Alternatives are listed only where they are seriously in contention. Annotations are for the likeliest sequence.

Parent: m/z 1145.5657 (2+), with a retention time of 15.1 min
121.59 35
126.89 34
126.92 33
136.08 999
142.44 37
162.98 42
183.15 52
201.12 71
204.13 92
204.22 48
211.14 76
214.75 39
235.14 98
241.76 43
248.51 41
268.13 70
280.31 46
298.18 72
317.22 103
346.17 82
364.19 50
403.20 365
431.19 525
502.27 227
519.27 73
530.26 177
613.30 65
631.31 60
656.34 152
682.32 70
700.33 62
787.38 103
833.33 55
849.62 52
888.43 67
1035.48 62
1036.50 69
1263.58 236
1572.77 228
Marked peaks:
204.13,y2 +GK
317.22,y3 +L
519.27,y5 +SD
656.34,y6 +H
787.38,y7 +M
888.43,y8 +T
1035.48,y9 +F
1263.58,y11 +NN
1572.77,y14 +PLV
268.13,b3 +[Gln->pyro-Glu]-QGV
431.19,b4 +Y
530.26,b5 +V
631.31,b6 +T
613.30,b6-H2O
700.33,b7-H2O
403.20,a4
502.27,a5
183.15,int PL-CO
201.12,int VT
211.14,int PL
298.18,int SPL
346.17,int YVT-H2O
364.19,int YVT
136.08,Imm-Y
Likeliest peptide: [Gln->pyro-Glu]-QGVYVTSPLVNNFTMHSDLGK 99%
PTMs: cyclisation to pyroglutamate on the N-terminus; Formula: C102H156N26O32S; Bond coverage: 13 of 20; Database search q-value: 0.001; Precursor neutral mass: 2289.117 Da; Residues the ladder does not order: Q1-V3, P8-V10, S17-D18, G20-K21

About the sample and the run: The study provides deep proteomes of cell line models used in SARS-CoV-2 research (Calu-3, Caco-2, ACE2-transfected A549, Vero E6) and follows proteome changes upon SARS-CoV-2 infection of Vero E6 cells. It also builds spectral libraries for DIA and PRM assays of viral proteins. Conditions of this sample: material: cells. Proteins were subjected to digestion with trypsin. Instrument used: Orbitrap Fusion Lumos.